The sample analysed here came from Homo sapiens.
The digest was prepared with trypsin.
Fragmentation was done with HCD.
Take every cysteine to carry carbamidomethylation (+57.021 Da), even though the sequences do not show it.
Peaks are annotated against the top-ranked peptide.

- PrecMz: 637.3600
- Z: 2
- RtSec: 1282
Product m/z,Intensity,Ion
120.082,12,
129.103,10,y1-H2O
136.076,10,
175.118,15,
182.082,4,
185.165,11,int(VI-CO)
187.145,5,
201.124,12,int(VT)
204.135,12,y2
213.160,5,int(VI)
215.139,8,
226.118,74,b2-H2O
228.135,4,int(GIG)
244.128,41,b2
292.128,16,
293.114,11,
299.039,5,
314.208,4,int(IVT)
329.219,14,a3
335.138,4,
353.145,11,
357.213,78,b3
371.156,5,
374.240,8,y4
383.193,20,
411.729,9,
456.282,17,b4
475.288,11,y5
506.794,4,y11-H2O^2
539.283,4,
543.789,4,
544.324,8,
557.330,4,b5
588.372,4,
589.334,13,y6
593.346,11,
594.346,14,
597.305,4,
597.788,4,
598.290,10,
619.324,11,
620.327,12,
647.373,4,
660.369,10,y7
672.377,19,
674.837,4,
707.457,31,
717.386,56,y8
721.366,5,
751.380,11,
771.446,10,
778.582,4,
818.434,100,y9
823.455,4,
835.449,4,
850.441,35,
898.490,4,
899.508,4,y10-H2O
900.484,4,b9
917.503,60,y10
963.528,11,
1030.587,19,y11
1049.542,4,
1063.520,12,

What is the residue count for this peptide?
The peptide has 13 residues.

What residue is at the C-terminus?
K, that is, lysine.

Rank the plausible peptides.
1. [+43.0058]-TVIVTGANTGIGK 99%

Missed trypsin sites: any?
No missed sites.

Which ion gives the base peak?
m/z 818.434 is due to y9, that is, the last 9 residues (TGANTGIGK), charge 1+.

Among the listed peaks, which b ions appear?
b2, b3, b4, b5 and b9.

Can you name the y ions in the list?
y2, y4, y5, y6, y7, y8, y9, y10 and y11.